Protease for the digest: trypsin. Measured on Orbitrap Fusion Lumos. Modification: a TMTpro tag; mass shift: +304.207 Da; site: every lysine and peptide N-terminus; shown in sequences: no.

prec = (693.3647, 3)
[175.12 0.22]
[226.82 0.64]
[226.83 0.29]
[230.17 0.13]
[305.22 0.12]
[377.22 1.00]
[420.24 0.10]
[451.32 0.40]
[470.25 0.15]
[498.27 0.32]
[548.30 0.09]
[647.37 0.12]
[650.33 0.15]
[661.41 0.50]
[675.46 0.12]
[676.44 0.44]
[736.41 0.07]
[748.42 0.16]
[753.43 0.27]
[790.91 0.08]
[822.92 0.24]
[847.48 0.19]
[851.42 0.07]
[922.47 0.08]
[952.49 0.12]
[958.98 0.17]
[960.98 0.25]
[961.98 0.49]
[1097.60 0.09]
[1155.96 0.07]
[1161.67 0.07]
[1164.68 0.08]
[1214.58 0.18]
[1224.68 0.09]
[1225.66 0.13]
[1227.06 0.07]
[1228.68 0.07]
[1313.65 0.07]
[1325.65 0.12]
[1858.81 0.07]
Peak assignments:
* 175.12 = y1
* 498.27 = y4
* 753.43 = y6
* 377.22 = y6²⁺
* 470.25 = y8²⁺
* 822.92 = y15²⁺
* 548.30 = b3
* 647.37 = b4
* 748.42 = b5
* 847.48 = b6
* 1325.65 = b10
* 790.91 = b12²⁺
* 952.49 = b15²⁺
* 736.41 = y6-NH3
* 922.47 = y8-NH3
* 1214.58 = y10-NH3
* 1313.65 = y11-NH3
* 305.22 = whole tag
Putative peptide: EGGVTVYEADVRPPER, near certain
Modified residues: only the fixed ones
Mass error: -2.0 ppm
Observed mass: 2077.072 Da
Residues the ladder does not order: Y7-E8, A9-D10, V11-R12, P13-E15